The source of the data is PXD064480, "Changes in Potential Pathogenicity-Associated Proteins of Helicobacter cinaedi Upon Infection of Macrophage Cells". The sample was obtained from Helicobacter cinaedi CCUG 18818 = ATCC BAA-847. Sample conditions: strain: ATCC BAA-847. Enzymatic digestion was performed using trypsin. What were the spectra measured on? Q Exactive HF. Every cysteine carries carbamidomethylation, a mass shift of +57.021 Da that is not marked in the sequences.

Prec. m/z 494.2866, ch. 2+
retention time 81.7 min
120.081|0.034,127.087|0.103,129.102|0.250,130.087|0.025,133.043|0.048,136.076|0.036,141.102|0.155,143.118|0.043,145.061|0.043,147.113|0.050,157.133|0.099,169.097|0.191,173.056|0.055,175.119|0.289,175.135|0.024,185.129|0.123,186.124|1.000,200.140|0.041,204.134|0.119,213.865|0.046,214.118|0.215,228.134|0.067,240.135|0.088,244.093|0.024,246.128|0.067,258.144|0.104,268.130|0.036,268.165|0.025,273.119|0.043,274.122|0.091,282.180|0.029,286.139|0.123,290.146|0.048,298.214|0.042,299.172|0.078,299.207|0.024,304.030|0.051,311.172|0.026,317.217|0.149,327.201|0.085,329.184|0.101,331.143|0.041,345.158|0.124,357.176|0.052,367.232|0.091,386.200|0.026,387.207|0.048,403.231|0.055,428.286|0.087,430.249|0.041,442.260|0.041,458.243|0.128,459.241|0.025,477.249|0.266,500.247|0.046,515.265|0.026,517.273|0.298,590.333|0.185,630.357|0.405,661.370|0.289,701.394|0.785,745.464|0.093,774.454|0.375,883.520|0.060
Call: NVLAICLGK (confidence 0.99)
Mass error: +0.4 ppm | Explained intensity: 44% | Bonds covered: 7 of 8 | Protein: dCTP deaminase (dcd, A0AAI8QHP1) | Species: Helicobacter cinaedi | Order not shown by the fragments: N1-V2
Annotation: a2 = 186.12; y7 = 774.45; y6 = 661.37; y4 = 477.25; y1-H2O = 129.10; b2 = 214.12; y5 = 590.33; y3 = 317.22; internal LAIC = 458.24; internal AIC = 345.16; y2 = 204.13; b3 = 327.20; y1 = 147.11; internal ICL = 387.21; imm. C(cam) = 133.04; internal LAI = 298.21; internal CLG = 331.14; y4-H2O = 459.24; y1-NH3 = 130.09; a3 = 299.21